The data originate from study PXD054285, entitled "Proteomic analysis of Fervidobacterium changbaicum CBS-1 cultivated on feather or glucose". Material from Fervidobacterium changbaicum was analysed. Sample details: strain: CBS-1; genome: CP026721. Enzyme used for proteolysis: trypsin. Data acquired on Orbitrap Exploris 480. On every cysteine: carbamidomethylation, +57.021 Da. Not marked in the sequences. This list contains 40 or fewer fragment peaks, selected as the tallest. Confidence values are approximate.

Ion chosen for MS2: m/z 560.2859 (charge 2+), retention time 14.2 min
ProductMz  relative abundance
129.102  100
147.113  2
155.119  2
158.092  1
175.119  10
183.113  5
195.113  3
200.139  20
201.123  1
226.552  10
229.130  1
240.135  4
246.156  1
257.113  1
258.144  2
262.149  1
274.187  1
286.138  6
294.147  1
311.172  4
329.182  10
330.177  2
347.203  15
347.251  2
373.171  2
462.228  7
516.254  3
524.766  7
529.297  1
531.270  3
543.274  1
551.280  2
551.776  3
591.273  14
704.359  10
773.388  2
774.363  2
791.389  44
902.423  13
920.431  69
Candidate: AKESIEDTAR (0.99)
PTMs: none | Formula: C45H78N14O19 | Theoretical neutral mass: 1118.5568 Da | Precursor error: +0.4 ppm | Backbone bonds with an ion: 9 of 9 | Source protein: Ornithine carbamoyltransferase (argF, A0ABX5QQI8) | Location: 87-96 | Peptide ends: one end was not made by the enzyme | Stretches of unproven order: none
Annotated peaks:
- 158.092: y1-17
- 175.119: y1
- 183.113: b2-17
- 200.139: b2
- 201.123: int(SI)
- 229.130: y2-17
- 240.135: int(KE-18)
- 246.156: y2
- 258.144: int(KE)
- 311.172: b3-18
- 329.182: b3
- 330.177: y3-17
- 347.203: y3
- 462.228: y4
- 516.254: y9-17^2+
- 524.766: y9^2+
- 529.297: b5
- 551.280: prec-18^2+
- 551.776: prec-17^2+
- 591.273: y5
- 704.359: y6
- 774.363: y7-17
- 791.389: y7
- 902.423: y8-18
- 920.431: y8